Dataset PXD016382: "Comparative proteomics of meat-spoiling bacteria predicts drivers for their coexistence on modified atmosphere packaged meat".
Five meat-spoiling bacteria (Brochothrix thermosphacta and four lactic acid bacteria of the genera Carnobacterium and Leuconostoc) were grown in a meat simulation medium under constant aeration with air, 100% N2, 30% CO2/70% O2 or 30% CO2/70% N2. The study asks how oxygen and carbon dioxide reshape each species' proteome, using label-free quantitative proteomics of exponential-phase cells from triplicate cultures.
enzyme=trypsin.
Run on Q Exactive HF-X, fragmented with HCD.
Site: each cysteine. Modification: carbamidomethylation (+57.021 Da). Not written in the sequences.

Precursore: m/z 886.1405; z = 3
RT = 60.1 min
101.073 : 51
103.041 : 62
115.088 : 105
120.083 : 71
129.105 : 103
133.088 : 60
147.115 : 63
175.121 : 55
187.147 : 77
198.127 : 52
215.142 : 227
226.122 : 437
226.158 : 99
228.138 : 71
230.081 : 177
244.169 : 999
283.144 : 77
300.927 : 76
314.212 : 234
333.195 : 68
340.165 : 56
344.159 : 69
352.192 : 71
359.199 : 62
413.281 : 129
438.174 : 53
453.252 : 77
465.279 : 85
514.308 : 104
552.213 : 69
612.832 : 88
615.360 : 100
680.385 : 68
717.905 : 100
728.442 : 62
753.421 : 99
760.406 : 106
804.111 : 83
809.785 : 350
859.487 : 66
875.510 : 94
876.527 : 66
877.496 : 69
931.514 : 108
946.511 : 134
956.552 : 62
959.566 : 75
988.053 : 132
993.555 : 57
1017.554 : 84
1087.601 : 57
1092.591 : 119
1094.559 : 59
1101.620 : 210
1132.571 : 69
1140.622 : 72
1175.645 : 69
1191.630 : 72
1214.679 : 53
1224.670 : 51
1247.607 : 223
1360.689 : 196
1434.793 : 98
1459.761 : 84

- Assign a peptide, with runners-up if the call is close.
    DNPQGGILNIEAPIHMSNVALLDPK (confidence 99%)

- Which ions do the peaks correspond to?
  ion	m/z
y1	147.12
y2	244.17
y3	359.20
y9	956.55
y10	1087.60
y11	1224.67
y11 2+	612.83
y13	1434.79
y13 2+	717.91
y14 2+	753.42
y17 2+	931.51
y18 2+	988.05
y21 2+	1101.62
y23 3+	809.79
b2	230.08
y1-H2O	129.11
y2-H2O	226.16
b4-NH3	438.17
b6-NH3	552.21
b22-H2O 2+	1140.62
internal GGI	228.14
internal PQG	283.14
internal NPQ	340.17
internal PQGGI	453.25
imm(Q)	101.07